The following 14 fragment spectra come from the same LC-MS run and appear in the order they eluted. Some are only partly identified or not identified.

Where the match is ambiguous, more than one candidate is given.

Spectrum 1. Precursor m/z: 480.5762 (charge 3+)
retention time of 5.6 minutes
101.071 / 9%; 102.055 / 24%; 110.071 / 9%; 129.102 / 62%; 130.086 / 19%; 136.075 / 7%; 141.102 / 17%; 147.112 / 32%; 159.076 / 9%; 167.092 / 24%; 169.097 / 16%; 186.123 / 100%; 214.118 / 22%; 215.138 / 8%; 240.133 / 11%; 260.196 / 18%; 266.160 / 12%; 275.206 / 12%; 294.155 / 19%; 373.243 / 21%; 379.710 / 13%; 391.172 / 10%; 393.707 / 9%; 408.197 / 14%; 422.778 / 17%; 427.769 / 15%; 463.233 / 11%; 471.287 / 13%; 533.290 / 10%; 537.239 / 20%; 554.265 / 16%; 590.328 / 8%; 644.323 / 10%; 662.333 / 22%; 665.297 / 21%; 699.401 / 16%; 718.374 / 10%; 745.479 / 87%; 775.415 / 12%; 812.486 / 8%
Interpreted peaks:
147.112 → y1
275.206 → y2
533.290 → y4
662.333 → y5
775.415 → y6
294.155 → b2
408.197 → b3
537.239 → b4
665.297 → b5
129.102 → y1-H2O
130.086 → y1-NH3
644.323 → y5-H2O
391.172 → b3-NH3
167.092 → a1
266.160 → a2
101.071 → Imm-Q
102.055 → Imm-E
110.071 → Imm-H
Hits:
1. [+57.0215]-HVNEQLEEEKK, 0.50
2. H[+57.0215]VNEQLEEEKK, 0.20

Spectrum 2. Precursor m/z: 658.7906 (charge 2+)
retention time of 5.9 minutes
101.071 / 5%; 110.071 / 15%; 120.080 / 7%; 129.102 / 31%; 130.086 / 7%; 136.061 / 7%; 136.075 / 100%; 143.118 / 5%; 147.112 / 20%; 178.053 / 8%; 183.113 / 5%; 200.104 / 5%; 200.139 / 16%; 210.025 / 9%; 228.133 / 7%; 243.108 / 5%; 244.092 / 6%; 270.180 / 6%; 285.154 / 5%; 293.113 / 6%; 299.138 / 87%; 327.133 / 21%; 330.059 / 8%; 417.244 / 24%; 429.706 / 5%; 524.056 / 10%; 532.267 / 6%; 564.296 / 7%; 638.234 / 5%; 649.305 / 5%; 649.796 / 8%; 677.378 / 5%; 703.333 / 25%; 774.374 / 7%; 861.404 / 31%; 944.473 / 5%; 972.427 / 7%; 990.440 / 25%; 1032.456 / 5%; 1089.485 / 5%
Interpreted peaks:
147.112 → y1
417.244 → y5
532.267 → y6
703.333 → y8
774.374 → y9
861.404 → y10
990.440 → y11
327.133 → b2
129.102 → y1-H2O
130.086 → y1-NH3
200.139 → y2-H2O
972.427 → y11-H2O
299.138 → a2
200.104 → internal GAA
243.108 → internal AGN
244.092 → internal N[+0.9840]GA
293.113 → internal YE
136.075 → Imm-Y
Hits:
1. YYESAGNN[+0.9840]GAAAK, 0.98
Modified residues: deamidation on N8
Matched intensity: 75%
Bonds covered: 7 of 12
From protein: Eukaryotic translation initiation factor 3 subunit C (eif3C, Q54X97)

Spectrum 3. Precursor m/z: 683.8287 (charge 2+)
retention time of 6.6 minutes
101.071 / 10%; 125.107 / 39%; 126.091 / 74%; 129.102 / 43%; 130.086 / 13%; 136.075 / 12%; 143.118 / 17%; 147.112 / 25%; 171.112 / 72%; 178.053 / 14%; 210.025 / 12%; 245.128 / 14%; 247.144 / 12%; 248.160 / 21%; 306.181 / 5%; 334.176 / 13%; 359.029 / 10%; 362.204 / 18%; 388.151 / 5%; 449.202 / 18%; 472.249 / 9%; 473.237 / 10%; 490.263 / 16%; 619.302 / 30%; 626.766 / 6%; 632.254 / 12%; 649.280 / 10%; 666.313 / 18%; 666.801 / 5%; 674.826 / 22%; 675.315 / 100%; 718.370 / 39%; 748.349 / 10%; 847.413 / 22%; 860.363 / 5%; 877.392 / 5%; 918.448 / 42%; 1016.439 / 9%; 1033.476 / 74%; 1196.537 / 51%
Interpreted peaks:
147.112 → y1
248.160 → y2
362.204 → y3
490.263 → y4
619.302 → y5
718.370 → y6
847.413 → y7
918.448 → y8
1033.476 → y9
1196.537 → y10
171.112 → b1
334.176 → b2
449.202 → b3
649.280 → b5
748.349 → b6
877.392 → b7
129.102 → y1-H2O
130.086 → y1-NH3
472.249 → y4-H2O
473.237 → y4-NH3
632.254 → b5-NH3
860.363 → b7-NH3
143.118 → a1
306.181 → a2
674.826 → parent-H2O++
675.315 → parent-NH3++
101.071 → Imm-Q
136.075 → Imm-Y
Hits:
1. [+42.0106]-KYDAEVEQNTK, 0.90
Modified residues: acetylation on the N-terminus
Matched intensity: 77%
Bonds covered: 10 of 10
From protein: Myosin-2 heavy chain (mhcA, P08799)

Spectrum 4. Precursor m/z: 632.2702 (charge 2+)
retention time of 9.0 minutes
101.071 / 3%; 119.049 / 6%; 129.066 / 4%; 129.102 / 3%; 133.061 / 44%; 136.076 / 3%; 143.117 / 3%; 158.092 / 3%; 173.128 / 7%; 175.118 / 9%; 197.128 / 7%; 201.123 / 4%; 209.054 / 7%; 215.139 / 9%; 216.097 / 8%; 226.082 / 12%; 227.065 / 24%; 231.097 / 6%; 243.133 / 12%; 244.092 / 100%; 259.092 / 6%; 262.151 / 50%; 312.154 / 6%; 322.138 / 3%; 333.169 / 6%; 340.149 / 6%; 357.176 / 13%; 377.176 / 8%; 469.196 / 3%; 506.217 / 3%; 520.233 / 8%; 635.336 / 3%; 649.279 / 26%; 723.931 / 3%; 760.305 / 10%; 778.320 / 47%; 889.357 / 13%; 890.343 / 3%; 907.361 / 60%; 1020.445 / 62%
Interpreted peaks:
175.118 → y1
262.151 → y2
377.176 → y3
520.233 → y4
649.279 → y5
778.320 → y6
907.361 → y7
1020.445 → y8
244.092 → b2
357.176 → b3
158.092 → y1-NH3
760.305 → y6-H2O
889.357 → y7-H2O
890.343 → y7-NH3
226.082 → b2-H2O
227.065 → b2-NH3
340.149 → b3-NH3
469.196 → b4-NH3
216.097 → a2
215.139 → internal LE-CO
231.097 → internal EE-CO
243.133 → internal LE
259.092 → internal EE
101.071 → Imm-Q
Hits:
1. DQLEEEE[+14.0157]DSR, 0.65
2. DQLEEE[+14.0157]EDSR, 0.25
From protein: Myosin-2 heavy chain (mhcA, P08799)

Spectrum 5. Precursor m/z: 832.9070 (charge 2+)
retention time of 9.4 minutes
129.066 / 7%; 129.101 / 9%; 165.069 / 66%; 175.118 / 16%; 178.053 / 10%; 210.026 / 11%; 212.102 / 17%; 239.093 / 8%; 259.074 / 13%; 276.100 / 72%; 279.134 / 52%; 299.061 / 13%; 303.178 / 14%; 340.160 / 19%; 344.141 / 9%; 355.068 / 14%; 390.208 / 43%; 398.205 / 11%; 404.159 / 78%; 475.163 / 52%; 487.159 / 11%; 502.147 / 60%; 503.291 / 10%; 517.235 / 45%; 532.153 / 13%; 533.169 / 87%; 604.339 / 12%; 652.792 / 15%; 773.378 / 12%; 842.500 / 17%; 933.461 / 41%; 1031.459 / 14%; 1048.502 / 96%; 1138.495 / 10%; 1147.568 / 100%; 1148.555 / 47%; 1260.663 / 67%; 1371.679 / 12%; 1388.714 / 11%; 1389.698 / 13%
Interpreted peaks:
175.118 → y1
303.178 → y2
390.208 → y3
503.291 → y4
604.339 → y5
933.461 → y8
1048.502 → y9
1147.568 → y10
1260.663 → y11
1388.714 → y12
276.100 → b2
404.159 → b3
517.235 → b4
1031.459 → y9-NH3
1371.679 → y12-NH3
212.102 → b2-CH4SO
259.074 → b2-NH3
340.160 → b3-CH4SO
Hits:
1. M[+15.9949]QQLVDNSQTLSQR isolated at M+1, 0.99
Modified residues: oxidation on M1
Matched intensity: 55%
Bonds covered: 10 of 13
From protein: Eukaryotic translation initiation factor 4 gamma (eif4g, Q553R3)

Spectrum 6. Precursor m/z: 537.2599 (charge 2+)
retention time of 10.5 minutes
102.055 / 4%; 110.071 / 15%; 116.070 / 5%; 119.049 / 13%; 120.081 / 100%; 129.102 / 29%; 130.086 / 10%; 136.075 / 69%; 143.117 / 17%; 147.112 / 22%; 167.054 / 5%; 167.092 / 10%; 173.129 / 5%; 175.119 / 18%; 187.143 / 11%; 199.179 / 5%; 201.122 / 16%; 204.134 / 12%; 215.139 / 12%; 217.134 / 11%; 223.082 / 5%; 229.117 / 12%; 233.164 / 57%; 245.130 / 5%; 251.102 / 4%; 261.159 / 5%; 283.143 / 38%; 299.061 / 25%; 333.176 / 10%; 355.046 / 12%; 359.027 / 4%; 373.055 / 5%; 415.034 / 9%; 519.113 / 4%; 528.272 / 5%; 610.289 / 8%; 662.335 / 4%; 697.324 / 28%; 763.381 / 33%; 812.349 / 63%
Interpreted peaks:
175.119 → y1
610.289 → y5
812.349 → y7
261.159 → b2
697.324 → b6
233.164 → a2
120.081 → Imm-F
Hits:
1. FIDSSFSNR isolated at M+1, 0.95
Modified residues: none
Matched intensity: 39%
Bonds covered: 4 of 8
From protein: Frizzled and smoothened-like protein H (fslH, Q556C6)

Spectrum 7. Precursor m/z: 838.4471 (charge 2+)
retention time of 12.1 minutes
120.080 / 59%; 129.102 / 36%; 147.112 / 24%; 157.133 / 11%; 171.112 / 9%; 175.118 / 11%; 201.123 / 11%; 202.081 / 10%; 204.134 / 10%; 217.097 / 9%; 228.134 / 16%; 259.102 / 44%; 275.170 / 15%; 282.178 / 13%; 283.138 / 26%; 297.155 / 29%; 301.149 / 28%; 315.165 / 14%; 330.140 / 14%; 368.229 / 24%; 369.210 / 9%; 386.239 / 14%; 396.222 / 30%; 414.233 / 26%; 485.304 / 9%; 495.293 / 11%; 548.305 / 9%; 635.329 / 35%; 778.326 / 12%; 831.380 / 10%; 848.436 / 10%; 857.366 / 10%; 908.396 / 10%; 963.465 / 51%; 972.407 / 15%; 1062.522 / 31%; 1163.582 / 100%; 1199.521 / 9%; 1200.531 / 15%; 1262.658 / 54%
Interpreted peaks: none made
Hits: no peptide assigned

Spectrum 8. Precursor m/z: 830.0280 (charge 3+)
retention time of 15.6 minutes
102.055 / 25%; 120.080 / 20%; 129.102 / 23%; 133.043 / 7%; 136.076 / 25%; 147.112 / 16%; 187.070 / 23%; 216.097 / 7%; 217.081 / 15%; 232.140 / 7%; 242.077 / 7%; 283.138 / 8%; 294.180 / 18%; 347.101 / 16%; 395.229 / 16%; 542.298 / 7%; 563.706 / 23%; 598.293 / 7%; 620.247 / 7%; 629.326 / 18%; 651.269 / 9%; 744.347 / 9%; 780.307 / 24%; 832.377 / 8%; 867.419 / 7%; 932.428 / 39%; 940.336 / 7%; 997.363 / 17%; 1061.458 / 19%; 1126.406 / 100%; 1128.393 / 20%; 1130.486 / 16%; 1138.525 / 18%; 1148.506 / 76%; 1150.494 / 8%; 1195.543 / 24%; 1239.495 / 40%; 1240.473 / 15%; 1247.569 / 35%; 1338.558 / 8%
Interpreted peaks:
147.112 → y1
294.180 → y2
395.229 → y3
542.298 → y4
629.326 → y5
744.347 → y6
932.428 → y8
1148.506 → y10
1247.569 → y11
651.269 → b5
780.307 → b6
940.336 → b7
997.363 → b8
1126.406 → b9
563.706 → b9++
1239.495 → b10
620.247 → b10++
1338.558 → b11
129.102 → y1-H2O
1130.486 → y10-H2O
102.055 → a1
187.070 → internal GE
217.081 → internal SE
347.101 → internal EC[+57.0215]G
120.080 → Imm-F
133.043 → Imm-C(cam)
136.076 → Imm-Y
Hits:
1. ERDSYEC[+57.0215]GEIVSETSDSFTFK isolated at M+2, 0.99
Modified residues: carbamidomethylation on C7
Matched intensity: 81%
Bonds covered: 14 of 20
From protein: Myosin-2 heavy chain (mhcA, P08799)

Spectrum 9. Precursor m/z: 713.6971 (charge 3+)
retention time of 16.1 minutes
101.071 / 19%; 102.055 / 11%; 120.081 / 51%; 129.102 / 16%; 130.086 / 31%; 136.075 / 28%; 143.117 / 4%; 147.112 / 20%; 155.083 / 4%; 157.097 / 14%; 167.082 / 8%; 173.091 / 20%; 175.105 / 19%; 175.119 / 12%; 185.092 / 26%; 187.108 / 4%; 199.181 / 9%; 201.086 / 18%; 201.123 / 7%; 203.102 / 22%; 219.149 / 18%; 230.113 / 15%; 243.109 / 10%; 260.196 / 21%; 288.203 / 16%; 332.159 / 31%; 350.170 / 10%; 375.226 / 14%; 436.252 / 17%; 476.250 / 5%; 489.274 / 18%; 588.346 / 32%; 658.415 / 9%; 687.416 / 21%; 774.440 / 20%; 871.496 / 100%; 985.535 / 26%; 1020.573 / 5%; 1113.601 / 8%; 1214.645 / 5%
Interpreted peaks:
175.119 → y1
489.274 → y4
588.346 → y5
687.416 → y6
774.440 → y7
871.496 → y8
436.252 → y8++
985.535 → y9
1113.601 → y10
1214.645 → y11
203.102 → b2
350.170 → b3
185.092 → b2-H2O
332.159 → b3-H2O
175.105 → a2
187.108 → internal VS
201.123 → internal LS
230.113 → internal TQ
243.109 → internal QN
101.071 → Imm-Q
120.081 → Imm-F
Hits:
1. TTFVSNC[+57.0215]LTQNPSVVNLSR isolated at M+2, 0.99
Modified residues: carbamidomethylation on C7
Matched intensity: 64%
Bonds covered: 11 of 18
From protein: SH3 domain-containing protein (docA, Q54DS6)

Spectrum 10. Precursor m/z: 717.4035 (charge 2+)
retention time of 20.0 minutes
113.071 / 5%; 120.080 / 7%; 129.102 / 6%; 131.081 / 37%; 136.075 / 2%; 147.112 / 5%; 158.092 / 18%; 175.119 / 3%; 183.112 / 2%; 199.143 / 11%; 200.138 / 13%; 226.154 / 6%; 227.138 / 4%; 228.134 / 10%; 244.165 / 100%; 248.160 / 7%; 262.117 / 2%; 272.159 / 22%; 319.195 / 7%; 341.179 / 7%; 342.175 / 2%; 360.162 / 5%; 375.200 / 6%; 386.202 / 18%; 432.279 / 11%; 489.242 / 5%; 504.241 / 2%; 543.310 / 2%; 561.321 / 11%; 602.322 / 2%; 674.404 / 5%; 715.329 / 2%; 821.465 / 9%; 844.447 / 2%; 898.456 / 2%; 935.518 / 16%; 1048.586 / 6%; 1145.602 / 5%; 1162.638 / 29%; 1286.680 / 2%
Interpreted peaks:
147.112 → y1
248.160 → y2
319.195 → y3
432.279 → y4
561.321 → y5
674.404 → y6
821.465 → y7
935.518 → y8
1048.586 → y9
1162.638 → y10
272.159 → b2
386.202 → b3
129.102 → y1-H2O
543.310 → y5-H2O
1145.602 → y10-NH3
131.081 → a1
244.165 → a2
200.138 → internal LN-CO
228.134 → internal LN
262.117 → internal NF
342.175 → internal NIN
375.200 → internal INF
489.242 → internal NINF
504.241 → internal NFIE
120.080 → Imm-F
Hits:
1. [+57.0215]-TLNINFIELATK, 0.60

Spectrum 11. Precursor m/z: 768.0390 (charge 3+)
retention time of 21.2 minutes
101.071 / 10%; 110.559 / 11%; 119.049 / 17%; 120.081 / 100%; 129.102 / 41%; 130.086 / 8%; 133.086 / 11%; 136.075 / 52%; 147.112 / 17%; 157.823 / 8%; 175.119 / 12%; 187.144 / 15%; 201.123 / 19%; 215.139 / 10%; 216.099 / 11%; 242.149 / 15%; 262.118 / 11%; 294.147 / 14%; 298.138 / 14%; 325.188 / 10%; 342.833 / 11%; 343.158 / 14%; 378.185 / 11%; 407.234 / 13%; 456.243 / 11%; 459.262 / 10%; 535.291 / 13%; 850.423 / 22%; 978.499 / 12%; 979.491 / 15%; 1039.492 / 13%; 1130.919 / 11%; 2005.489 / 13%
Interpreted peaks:
147.112 → y1
294.147 → y2
407.234 → y3
535.291 → y4
850.423 → y7
978.499 → y8
262.118 → b2
129.102 → y1-H2O
130.086 → y1-NH3
242.149 → internal IQ
343.158 → internal LND
456.243 → internal LLND
101.071 → Imm-Q
120.081 → Imm-F
136.075 → Imm-Y
Hits:
1. FNNSYELLNDIQESVQLM[+15.9949]K isolated at M+1, 0.80

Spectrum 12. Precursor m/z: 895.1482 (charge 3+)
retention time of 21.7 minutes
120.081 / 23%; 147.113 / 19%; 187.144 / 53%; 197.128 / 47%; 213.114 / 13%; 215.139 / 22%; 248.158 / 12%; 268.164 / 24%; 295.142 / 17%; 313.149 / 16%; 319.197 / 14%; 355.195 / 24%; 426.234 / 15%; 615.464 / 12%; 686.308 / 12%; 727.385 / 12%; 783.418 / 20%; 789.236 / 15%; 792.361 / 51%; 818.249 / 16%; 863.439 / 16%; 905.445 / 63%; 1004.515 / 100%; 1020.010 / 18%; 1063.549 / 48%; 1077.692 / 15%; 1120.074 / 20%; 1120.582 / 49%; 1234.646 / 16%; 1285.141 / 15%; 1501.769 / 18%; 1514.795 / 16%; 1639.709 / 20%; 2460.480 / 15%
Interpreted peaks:
147.113 → y1
248.158 → y2
319.197 → y3
792.361 → y7
905.445 → y8
1004.515 → y9
1501.769 → y14
863.439 → y16++
1063.549 → y20++
1120.074 → y21++
1234.646 → y24++
215.139 → b2
783.418 → b16++
197.128 → b2-H2O
268.164 → b3-H2O
355.195 → b4-H2O
426.234 → b5-H2O
727.385 → b8-H2O
187.144 → a2
1120.582 → y21++ M+1
Hits:
1. ITASALSTLVSHAQNAIVLTENEATK isolated at M+1, 0.90
Modified residues: none
Matched intensity: 74%
Bonds covered: 12 of 25
From protein: Talin-A (talA, P0CE95)

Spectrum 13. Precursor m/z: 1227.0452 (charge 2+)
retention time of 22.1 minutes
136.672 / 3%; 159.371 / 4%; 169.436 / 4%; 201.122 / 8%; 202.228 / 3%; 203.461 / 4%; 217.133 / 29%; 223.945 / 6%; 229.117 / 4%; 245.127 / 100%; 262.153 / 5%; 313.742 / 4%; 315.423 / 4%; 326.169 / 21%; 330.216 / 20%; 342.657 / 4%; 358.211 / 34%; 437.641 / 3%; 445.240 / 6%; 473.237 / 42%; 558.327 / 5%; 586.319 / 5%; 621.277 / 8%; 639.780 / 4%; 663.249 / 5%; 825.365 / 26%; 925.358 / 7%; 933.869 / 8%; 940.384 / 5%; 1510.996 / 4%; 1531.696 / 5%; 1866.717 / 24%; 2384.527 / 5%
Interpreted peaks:
621.277 → y6
825.365 → y8
940.384 → y9
1866.717 → y17
933.869 → y17++
229.117 → b2
326.169 → b3
473.237 → b4
586.319 → b5
925.358 → y17-NH3++
201.122 → a2
445.240 → a4
558.327 → a5
358.211 → internal IPF
Hits:
1. DIPFIPSSEFDTYDGFGSNESK isolated at M+1, 0.90
Modified residues: none
Matched intensity: 49%
Bonds covered: 7 of 21

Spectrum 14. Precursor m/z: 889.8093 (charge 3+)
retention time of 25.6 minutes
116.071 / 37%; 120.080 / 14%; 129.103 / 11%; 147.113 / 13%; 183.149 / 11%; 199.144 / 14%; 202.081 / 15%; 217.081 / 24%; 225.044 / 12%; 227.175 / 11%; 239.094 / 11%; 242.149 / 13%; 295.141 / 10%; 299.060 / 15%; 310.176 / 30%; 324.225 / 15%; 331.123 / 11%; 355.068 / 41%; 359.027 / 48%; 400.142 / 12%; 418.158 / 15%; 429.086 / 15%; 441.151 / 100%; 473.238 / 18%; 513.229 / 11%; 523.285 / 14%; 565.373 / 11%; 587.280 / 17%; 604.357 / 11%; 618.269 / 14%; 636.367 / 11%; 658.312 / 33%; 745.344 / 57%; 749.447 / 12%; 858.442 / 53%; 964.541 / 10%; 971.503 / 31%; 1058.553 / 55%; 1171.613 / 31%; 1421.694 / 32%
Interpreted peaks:
147.113 → y1
310.176 → y2
473.238 → y3
587.280 → y4
658.312 → y5
745.344 → y6
858.442 → y7
971.503 → y8
1058.553 → y9
1171.613 → y10
217.081 → b2
331.123 → b3
418.158 → b4
618.269 → b6
129.103 → y1-H2O
400.142 → b4-H2O
513.229 → b5-H2O
202.081 → internal NS
227.175 → internal IL
242.149 → internal LQ
324.225 → internal PIL
523.285 → internal PTNPI
636.367 → internal PTNPIL
Hits:
1. SENSLSPTNPILLQLSLLSANYYK isolated at M+2, 0.98
Modified residues: none
Matched intensity: 56%
Bonds covered: 14 of 23
From protein: Poly [ADP-ribose] polymerase (DDB_G0286613, Q54LJ4)

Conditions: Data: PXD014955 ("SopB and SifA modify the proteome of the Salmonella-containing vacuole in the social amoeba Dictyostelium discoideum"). Species in the dataset: Dictyostelium discoideum and Salmonella enterica subsp. enterica serovar Typhimurium str. 14028S. Recorded for this sample: fraction: gel slice 2. The digestion used trypsin. Instrument = Q Exactive; fragmentation = HCD.